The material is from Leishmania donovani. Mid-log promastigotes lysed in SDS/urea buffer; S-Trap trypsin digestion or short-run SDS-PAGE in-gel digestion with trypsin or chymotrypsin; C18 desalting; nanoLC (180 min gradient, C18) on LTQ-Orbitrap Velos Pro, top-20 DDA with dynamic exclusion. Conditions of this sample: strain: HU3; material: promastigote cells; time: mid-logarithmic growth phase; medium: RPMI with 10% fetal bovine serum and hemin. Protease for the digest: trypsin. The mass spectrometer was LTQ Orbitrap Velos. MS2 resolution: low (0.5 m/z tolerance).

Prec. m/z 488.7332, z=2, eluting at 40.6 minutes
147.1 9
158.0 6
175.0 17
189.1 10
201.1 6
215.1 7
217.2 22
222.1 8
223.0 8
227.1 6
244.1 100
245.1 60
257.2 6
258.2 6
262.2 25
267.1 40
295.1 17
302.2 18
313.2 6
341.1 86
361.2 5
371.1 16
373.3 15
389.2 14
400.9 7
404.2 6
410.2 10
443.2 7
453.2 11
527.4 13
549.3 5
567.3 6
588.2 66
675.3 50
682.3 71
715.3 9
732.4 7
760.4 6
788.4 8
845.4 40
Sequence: MGLSPNDSR (high, 99%)
Calculated monoisotopic mass: 975.4444 Da; Matched intensity: 36%; Bonds covered: 6 of 8; Stretches of unproven order: P5-D7
Explained peaks: 158.0 is y1-NH3; 175.0 is y1; 189.1 is b2; 262.2 is y2; 295.1 is y5²⁺; 302.2 is b3; 361.2 is a4; 371.1 is b4-H2O; 389.2 is b4; 588.2 is y5; 675.3 is y6; 715.3 is b7; 788.4 is y7; 845.4 is y8